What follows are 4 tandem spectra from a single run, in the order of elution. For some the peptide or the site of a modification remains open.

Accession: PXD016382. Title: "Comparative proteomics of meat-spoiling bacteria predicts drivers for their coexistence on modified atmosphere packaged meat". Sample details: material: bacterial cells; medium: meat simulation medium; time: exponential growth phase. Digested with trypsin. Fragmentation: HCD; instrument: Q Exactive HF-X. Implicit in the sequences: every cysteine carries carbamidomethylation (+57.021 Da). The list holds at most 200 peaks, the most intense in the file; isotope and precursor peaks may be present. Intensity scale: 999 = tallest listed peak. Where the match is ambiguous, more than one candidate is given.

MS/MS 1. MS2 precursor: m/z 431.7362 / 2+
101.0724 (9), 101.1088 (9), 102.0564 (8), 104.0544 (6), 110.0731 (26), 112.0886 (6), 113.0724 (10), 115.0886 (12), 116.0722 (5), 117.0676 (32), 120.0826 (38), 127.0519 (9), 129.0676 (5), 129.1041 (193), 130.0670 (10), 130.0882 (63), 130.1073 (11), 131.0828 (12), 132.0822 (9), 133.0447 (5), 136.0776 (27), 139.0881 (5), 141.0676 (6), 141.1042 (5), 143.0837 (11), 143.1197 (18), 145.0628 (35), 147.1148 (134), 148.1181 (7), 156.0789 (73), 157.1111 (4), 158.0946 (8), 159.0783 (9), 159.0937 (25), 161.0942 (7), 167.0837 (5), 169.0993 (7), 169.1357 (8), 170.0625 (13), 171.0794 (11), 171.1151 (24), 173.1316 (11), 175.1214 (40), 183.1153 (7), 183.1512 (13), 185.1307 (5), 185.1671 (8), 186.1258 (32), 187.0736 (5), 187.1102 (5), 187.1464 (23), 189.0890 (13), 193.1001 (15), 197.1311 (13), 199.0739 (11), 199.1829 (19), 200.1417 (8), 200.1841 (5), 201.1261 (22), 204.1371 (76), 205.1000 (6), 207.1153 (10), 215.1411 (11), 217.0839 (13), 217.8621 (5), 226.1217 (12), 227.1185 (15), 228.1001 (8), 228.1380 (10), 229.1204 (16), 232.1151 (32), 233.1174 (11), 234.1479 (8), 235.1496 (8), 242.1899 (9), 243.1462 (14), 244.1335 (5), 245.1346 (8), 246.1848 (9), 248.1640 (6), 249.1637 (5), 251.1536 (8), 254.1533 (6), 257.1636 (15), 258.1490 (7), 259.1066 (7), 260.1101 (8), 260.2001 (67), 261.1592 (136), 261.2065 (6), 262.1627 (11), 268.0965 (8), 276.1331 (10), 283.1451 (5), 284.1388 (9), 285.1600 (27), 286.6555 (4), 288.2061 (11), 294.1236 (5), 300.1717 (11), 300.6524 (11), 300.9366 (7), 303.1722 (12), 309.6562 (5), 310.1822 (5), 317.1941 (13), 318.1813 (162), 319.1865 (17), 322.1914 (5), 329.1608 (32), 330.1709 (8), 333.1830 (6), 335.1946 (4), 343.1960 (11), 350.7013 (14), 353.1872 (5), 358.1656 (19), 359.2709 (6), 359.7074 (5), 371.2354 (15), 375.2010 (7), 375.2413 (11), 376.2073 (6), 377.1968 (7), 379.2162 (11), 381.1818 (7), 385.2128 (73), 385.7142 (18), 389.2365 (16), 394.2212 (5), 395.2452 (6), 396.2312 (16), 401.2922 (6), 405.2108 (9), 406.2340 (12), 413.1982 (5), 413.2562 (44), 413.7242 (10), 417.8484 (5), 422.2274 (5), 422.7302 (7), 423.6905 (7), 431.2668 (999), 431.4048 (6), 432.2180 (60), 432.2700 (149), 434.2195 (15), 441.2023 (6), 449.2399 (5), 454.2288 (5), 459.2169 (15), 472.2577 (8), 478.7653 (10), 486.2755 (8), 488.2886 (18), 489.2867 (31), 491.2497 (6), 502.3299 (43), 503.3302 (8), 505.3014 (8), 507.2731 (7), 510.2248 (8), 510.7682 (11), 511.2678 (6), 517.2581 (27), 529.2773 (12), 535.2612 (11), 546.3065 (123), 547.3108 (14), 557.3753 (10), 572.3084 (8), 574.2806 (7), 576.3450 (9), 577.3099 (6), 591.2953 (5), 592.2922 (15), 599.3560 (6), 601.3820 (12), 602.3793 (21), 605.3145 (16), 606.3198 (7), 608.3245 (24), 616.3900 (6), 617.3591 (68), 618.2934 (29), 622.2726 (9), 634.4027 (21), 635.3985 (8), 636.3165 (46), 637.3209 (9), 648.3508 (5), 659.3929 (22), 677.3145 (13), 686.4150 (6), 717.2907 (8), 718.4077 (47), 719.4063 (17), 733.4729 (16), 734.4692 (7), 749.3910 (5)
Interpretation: GSTDLELK - high
Peak assignments: y1-H2O = 129.1041, y1 = 147.1148, y5 = 617.3591, y2 = 260.2001, y1-NH3 = 130.0882, y6 = 718.4077, y4 = 502.3299, b2 = 145.0628, a2 = 117.0676, int DLE = 358.1656, y6 iso1 = 719.4063, int TDLE = 459.2169, y3-H2O = 371.2354, y6-H2O²⁺ = 350.7013, y1-H2O iso1 = 130.1073, b2-H2O = 127.0519, Imm-K = 101.1088, y2-H2O = 242.1899, b3-H2O = 228.1001, Imm-E = 102.0564, int TDL = 330.1709, y4 iso1 = 503.3302, y1 iso1 = 148.1181, prec-H2O²⁺ = 422.7302, y2 iso1 = 261.2065, y6²⁺ = 359.7074, y7-H2O²⁺ = 394.2212
Probably co-isolated: KVFQIVK, 2+, precursor 431.29. Ions: y2 = 246.1848, y3 = 359.2709, b3 = 375.2413, b5 = 616.3900, y5 = 634.4027, y6 = 733.4729

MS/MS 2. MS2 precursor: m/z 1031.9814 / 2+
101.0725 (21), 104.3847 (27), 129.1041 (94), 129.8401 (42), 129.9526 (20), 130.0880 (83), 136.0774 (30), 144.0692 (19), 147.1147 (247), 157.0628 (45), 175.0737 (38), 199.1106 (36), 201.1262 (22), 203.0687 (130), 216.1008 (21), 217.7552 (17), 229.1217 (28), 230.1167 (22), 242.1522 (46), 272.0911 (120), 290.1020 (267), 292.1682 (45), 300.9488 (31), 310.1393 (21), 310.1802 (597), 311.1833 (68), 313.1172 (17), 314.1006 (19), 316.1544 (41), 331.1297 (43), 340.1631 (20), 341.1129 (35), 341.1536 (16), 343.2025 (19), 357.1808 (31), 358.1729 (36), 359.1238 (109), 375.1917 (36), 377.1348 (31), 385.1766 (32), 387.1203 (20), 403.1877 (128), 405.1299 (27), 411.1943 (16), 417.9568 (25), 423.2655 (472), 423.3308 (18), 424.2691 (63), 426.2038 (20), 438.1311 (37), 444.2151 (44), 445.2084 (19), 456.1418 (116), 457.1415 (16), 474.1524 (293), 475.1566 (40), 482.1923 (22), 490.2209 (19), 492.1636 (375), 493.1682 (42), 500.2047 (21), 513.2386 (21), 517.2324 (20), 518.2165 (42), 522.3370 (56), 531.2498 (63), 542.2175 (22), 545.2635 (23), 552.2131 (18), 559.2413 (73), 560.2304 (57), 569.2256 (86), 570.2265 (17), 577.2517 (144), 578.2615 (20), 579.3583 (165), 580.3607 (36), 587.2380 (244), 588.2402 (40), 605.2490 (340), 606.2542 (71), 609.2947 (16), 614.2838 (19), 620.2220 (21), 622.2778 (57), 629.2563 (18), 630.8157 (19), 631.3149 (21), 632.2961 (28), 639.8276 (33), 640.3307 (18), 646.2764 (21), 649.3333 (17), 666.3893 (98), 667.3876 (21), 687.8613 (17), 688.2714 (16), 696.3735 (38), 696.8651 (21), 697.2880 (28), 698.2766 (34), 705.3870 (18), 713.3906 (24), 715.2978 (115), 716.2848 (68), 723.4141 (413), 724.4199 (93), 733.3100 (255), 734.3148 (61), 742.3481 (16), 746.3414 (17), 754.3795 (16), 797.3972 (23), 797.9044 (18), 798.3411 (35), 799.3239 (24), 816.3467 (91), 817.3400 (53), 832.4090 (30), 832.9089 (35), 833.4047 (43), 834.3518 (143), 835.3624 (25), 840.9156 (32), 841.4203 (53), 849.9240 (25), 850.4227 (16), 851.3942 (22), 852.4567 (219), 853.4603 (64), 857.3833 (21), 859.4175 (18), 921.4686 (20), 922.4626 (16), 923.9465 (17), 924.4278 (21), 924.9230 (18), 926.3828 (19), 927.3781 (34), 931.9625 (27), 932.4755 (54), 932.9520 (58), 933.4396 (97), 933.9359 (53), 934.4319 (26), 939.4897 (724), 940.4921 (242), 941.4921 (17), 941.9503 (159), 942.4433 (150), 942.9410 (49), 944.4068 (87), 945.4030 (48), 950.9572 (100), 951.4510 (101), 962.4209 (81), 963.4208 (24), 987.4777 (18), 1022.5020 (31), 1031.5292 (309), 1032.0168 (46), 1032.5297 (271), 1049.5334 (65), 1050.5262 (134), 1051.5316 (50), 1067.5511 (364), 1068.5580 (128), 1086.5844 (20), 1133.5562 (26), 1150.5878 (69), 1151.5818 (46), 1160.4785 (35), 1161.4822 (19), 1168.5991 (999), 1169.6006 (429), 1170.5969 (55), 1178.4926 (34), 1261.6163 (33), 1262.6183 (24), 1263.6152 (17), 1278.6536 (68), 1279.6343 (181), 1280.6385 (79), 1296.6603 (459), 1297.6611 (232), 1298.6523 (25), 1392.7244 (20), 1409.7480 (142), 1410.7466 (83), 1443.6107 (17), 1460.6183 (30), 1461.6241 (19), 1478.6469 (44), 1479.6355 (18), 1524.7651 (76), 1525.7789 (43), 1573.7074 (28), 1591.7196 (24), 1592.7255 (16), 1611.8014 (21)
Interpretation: unidentified

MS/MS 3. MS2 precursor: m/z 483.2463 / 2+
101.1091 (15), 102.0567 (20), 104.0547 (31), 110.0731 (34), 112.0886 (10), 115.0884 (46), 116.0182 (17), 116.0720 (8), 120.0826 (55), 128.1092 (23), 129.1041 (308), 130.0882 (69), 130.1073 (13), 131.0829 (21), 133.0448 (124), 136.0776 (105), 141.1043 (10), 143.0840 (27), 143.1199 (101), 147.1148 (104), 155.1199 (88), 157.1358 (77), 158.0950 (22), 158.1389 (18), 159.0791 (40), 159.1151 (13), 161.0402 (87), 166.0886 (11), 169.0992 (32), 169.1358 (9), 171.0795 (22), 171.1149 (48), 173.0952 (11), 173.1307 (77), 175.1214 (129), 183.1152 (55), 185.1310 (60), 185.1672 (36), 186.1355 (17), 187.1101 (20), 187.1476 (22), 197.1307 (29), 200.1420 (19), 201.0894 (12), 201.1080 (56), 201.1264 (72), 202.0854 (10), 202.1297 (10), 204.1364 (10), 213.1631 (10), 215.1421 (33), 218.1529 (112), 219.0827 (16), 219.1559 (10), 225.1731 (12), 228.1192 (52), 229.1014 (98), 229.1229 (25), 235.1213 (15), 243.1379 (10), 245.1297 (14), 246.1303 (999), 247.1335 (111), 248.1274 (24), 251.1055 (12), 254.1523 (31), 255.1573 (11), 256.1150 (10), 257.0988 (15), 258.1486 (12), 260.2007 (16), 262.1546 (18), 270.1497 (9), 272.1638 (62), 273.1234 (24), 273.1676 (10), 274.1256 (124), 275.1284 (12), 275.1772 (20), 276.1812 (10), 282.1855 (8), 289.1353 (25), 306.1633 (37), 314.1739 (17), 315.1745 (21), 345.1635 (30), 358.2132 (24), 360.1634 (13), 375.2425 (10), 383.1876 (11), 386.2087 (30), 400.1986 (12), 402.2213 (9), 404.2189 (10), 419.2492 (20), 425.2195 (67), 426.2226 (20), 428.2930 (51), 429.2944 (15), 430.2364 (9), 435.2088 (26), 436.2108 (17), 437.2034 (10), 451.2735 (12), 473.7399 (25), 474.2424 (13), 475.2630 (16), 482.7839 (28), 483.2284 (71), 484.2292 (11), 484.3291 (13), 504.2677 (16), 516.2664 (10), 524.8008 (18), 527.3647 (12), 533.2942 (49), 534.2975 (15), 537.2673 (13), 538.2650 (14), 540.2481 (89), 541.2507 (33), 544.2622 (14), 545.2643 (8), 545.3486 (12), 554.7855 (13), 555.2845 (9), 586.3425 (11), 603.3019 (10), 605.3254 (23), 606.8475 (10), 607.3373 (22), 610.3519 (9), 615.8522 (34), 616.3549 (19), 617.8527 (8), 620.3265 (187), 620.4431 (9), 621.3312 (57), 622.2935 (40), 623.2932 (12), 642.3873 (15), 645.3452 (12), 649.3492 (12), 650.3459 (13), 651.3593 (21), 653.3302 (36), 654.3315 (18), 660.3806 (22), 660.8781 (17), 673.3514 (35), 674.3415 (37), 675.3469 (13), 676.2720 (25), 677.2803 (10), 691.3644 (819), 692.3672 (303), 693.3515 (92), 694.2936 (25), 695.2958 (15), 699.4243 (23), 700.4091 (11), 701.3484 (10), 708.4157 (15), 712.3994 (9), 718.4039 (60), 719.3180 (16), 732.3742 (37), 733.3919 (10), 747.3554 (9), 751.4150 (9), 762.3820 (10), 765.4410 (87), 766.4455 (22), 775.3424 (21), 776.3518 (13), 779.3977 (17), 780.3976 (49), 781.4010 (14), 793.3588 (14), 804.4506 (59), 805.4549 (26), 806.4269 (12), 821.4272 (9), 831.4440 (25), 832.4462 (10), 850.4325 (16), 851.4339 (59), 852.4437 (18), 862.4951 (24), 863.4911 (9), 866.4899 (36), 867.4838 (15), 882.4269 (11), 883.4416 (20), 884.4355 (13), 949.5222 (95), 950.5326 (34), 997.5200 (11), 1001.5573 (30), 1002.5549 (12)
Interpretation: TGNIFEER - very low
Peak assignments: y1 = 175.1214, Imm-F = 120.0826, b2 = 159.0791, b4 = 386.2087, a4 = 358.2132, b3 = 273.1234, y1-NH3 = 158.0950, a2 = 131.0829, Imm-E = 102.0567, a3 = 245.1297, Imm-R-NH3 = 112.0886

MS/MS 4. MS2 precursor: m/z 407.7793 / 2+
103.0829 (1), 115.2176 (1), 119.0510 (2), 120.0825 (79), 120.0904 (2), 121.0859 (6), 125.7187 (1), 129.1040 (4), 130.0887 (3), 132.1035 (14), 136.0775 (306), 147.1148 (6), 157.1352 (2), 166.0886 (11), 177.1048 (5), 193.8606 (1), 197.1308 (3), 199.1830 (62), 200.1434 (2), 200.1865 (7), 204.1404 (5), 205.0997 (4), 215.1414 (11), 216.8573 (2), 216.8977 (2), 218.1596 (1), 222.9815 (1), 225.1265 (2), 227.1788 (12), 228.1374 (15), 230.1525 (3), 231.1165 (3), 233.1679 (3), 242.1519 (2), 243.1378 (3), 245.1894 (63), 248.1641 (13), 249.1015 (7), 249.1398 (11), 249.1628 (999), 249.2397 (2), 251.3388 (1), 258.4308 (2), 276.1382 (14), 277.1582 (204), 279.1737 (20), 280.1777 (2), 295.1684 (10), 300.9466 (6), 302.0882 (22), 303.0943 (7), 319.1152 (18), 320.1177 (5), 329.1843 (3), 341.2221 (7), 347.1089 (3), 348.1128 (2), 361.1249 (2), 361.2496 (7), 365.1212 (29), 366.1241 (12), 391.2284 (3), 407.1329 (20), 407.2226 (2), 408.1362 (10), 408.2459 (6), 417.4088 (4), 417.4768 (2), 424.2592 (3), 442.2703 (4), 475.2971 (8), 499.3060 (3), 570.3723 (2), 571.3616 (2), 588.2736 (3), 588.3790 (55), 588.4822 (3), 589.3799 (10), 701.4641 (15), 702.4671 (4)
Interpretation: LILNLTK - low
Peak assignments: a2 = 199.1830, y5 = 588.3790, y6 = 701.4641, y2 = 248.1641, b2 = 227.1788, y5 iso1 = 589.3799, y3 = 361.2496, a2 iso1 = 200.1865, y1 = 147.1148, y6 iso1 = 702.4671, y1-H2O = 129.1040, y2-H2O = 230.1525, y1-NH3 = 130.0887, y5-H2O = 570.3723